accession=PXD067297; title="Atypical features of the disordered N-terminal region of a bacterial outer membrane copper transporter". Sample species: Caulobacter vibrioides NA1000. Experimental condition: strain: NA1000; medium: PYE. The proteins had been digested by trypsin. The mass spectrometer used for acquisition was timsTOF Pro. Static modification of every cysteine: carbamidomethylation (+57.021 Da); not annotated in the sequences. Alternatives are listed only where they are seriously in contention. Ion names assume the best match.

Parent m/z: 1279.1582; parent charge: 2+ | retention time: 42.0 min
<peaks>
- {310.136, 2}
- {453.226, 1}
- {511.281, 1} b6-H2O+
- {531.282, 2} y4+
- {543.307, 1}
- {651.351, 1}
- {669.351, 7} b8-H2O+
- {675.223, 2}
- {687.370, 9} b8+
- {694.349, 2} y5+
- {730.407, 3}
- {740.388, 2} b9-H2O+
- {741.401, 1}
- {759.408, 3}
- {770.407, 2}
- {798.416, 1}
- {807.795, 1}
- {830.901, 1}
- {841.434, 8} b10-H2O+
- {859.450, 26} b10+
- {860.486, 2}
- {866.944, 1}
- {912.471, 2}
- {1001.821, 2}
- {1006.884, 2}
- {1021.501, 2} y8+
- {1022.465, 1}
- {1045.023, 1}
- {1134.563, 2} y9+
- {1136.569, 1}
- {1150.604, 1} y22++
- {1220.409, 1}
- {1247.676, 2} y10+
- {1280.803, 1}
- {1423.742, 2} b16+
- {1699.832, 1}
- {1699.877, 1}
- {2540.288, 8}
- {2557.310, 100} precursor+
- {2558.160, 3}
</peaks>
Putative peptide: SAVLTGSAATPPEGAILPETYEVQR, 90%
Modifications: none
Calculated mass: 2556.3071 Da
Precursor error: -2.1 ppm
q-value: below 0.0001
Taxon: Caulobacter vibrioides
Observed mass: 2556.302 Da